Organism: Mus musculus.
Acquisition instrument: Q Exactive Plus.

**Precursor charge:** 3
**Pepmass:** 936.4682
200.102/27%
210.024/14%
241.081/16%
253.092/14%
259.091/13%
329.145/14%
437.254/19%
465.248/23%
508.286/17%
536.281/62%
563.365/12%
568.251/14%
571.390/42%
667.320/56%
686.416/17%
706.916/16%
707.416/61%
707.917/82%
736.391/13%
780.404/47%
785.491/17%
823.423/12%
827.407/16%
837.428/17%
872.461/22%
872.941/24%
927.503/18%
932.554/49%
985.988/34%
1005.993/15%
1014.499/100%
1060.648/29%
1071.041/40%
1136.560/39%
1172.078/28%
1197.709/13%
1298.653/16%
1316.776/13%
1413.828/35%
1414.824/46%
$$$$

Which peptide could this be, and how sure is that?
1) VLDHAMIGPEGTDNC(+57.02)HKFVDILGLR 99%

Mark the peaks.
y18^2 1014.499, b5 536.281, b6 667.320, y8 932.554, b7 780.404, y5 571.390, y19^2 1071.041, y20^2 1136.560, y17^2 985.988, y9 1060.648, y21^2 1172.078, y15^2 872.941, b4 465.248, a4 437.254, b8 837.428, a5 508.286, y7 785.491, y6 686.416, y22^3 827.407, y18-NH3^2 1005.993, int. DH 253.092, y10 1197.709, y12^2 736.391